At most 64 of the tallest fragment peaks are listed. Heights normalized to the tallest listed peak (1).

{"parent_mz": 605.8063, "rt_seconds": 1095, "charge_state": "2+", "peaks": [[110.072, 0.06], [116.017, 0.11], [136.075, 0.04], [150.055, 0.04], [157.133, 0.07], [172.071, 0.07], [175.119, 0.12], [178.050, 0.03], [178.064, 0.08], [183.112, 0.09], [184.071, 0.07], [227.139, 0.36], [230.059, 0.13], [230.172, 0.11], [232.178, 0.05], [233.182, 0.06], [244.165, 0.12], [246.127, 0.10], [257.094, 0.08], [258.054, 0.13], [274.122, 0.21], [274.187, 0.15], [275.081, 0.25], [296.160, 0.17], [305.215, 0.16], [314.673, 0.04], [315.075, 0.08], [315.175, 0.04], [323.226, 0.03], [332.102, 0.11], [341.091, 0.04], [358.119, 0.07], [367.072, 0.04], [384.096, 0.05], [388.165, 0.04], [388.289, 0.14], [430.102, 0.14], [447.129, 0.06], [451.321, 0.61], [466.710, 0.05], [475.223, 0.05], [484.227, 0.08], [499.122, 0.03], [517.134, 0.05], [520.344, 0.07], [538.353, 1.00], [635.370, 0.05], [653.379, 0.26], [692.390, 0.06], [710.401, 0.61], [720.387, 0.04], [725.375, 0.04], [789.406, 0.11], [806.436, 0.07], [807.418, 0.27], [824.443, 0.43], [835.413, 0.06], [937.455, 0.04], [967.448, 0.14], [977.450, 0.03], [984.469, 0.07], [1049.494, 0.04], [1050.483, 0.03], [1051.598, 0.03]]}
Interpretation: [Acetyl]-ALC[Carbamidomethyl]NGDSK[TMTpro]
Confidence in the match: high, 99%
Alternatives: none
Modifications: acetylation on the N-terminus, carbamidomethylation on C3 and a TMTpro tag on K8
Backbone bonds with an ion: 6 of 7
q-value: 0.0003
Precursor neutral mass: 1209.598 Da
Order not fixed by the main ion series: A1-L2
Fragment annotation: 172.071 int(NG), 227.139 b(2), 246.127 int(LC[Carbamidomethyl]-CO), 274.122 int(LC[Carbamidomethyl]), 275.081 int(C[Carbamidomethyl]N), 305.215 intact tag, 332.102 int(C[Carbamidomethyl]NG), 388.165 int(LC[Carbamidomethyl]N), 447.129 int(C[Carbamidomethyl]NGD), 451.321 y(1), 484.227 y(6)-NH3^2, 520.344 y(2)-H2O, 538.353 y(2), 635.370 y(3)-H2O, 653.379 y(3), 692.390 y(4)-H2O, 710.401 y(4), 806.436 y(5)-H2O, 807.418 y(5)-NH3, 824.443 y(5), 967.448 y(6)-NH3, 984.469 y(6)

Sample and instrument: In terms of species, the sample is from Homo sapiens. Conditions of this sample: material: cells. The sample was digested using trypsin. Fragmentation technique: HCD.